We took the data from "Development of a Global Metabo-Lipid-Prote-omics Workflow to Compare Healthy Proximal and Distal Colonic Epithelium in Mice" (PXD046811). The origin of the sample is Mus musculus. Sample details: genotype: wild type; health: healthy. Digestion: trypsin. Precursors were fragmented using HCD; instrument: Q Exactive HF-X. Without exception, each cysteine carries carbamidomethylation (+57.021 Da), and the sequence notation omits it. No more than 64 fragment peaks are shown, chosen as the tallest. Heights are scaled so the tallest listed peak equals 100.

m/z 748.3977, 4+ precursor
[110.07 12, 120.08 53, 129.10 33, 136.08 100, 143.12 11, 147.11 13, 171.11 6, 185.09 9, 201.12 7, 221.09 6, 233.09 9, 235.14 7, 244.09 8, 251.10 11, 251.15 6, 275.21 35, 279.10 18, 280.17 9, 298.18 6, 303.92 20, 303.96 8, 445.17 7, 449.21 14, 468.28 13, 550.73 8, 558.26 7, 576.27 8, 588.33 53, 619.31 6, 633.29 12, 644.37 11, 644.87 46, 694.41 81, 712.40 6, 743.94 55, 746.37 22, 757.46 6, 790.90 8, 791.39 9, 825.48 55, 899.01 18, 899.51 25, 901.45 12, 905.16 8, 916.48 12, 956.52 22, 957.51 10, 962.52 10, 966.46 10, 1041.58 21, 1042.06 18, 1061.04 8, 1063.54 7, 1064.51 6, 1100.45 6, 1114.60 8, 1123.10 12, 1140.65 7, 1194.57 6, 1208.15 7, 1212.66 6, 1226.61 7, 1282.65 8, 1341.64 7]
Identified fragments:
mz,ion
147.11,y1
275.21,y2
588.33,y11(2+)
644.87,y12(2+)
694.41,y13(2+)
743.94,y14(2+)
825.48,y15(2+)
899.01,y16(2+)
956.52,y17(2+)
1041.58,y19(2+)
1123.10,y20(2+)
1208.15,y22(2+)
279.10,b2
576.27,b5
633.29,b6
746.37,b7
966.46,b9
1194.57,b11
1341.64,b12
1063.54,b19(2+)
129.10,y1-18
644.37,y6-17
1114.60,y20-17(2+)
445.17,b4-18
558.26,b5-18
251.10,a2
143.12,int IG-28
171.11,int IG
185.09,int PS
201.12,int SI
221.09,int YG
280.17,int PSI-18
298.18,int PSI
449.21,int YGLD
468.28,int PSIGI
120.08,imm(F)
136.08,imm(Y)
899.51,y16(2+) M+1
Call: YDPSIGIYGLDFYVVLGRPGFSIADKK (99%)
Modified residues: none | Calculated monoisotopic mass: 2989.5589 Da | Observed mass: 2989.562 Da | Stretches of unproven order: Y1-D2, P3-I5, G17-P19, G20-D25